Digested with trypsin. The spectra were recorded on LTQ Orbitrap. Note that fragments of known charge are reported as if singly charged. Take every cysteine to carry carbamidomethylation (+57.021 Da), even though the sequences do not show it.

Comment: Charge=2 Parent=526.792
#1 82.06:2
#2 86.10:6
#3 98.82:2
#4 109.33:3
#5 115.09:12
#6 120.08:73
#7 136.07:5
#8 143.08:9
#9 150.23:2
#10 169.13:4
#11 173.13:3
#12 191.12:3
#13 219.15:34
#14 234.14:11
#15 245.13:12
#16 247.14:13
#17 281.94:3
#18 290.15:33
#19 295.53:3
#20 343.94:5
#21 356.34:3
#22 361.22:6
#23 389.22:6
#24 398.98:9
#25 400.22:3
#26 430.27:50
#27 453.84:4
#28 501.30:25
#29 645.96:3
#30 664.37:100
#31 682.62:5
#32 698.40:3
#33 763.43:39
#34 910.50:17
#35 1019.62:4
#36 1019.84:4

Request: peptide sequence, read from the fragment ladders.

The precursor is at m/z 526.792, its charge is 2+, and its neutral mass is 1051.569 Da.

y-ion ladder, read starting at the C-terminus, from H2O plus a proton (19.018):
y2 234.14: +215.12 = a mass that would fit K + S
y4 430.27: +196.13 = a mass that would fit P + V
y5 501.30: +71.03 = A
y6 664.37: +163.07 = Y
y7 763.43: +99.06 = V
y8 910.50: +147.07 = F
From: last y ion; to: whole peptide (MH+); difference: 142.08 = tentatively A + A

Take a proton (1.007) as the start and read the b series from the N-terminus:
b2 143.08: +142.07 = tentatively A + A
b3 290.15: +147.07 = F
b4 389.22: +99.07 = V

These singly charged ions give only part of the sequence: <142.07>FVYA<196.13><215.12>.

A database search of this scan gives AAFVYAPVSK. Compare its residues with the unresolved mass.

AA accounts for the 142.07 gap (calc. 142.074).
PV accounts for the 196.13 gap (calc. 196.121).
SK accounts for the 215.12 gap (calc. 215.127).
Peptide mass: 1051.570 Da (calculated).

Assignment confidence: high
Peak identities:
y6: 664.37
Imm-F: 120.08
y4: 430.27
y7: 763.43
internal-FV-28: 219.15
b3: 290.15
y5: 501.30
y8: 910.50
internal-FV: 247.14
a2: 115.09
y2: 234.14
b2: 143.08
a4: 361.22
b4: 389.22
Imm-Y: 136.07